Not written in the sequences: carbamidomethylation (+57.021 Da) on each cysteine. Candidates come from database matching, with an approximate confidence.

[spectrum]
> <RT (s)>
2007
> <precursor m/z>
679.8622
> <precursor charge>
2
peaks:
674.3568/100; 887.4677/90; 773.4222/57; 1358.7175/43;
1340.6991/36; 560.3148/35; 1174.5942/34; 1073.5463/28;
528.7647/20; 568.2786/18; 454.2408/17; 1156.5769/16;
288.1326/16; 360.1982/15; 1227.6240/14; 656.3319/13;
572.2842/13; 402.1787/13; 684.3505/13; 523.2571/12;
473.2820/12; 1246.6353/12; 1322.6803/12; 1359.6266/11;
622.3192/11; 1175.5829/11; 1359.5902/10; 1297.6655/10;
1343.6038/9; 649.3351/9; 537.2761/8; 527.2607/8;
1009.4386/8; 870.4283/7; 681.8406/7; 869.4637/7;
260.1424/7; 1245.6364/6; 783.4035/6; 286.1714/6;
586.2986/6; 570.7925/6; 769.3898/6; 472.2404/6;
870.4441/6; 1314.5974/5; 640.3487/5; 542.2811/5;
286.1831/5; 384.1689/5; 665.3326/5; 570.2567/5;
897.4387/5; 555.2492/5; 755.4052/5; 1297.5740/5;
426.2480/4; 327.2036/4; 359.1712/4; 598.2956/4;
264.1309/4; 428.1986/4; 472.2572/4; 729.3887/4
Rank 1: IATWNVNSINAR
Estimated confidence: 99%
Modifications: none; Theoretical neutral mass: 1357.7102 Da; Precursor mass error: -0.3 ppm; Share of listed intensity explained: 62%; Backbone bonds with an ion: 9 of 11; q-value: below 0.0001; Measured neutral mass: 1357.710 Da; Residues whose order the peaks leave open: N10-R12
Fragment matches: 288.1326 is int. TW | 359.1712 is int. ATW | 360.1982 is y3+ | 384.1689 is int. TWN-H2O | 402.1787 is int. TWN | 454.2408 is b4-H2O+ | 472.2572 is b4+ | 473.2820 is y4+ | 528.7647 is y9-NH3++ | 537.2761 is y9++ | 560.3148 is y5+ | 586.2986 is b5+ | 674.3568 is y6+ | 773.4222 is y7+ | 869.4637 is y8-H2O+ | 870.4441 is y8-NH3+ | 887.4677 is y8+ | 1073.5463 is y9+ | 1156.5769 is y10-H2O+ | 1174.5942 is y10+ | 1227.6240 is y11-H2O+ | 1245.6364 is y11+ | 1358.7175 is precursor+

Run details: Sample origin: Caulobacter vibrioides NA1000. Sample details: strain: NA1000; material: whole cells. Enzymatic digestion was performed using trypsin. Acquisition was done on timsTOF Pro.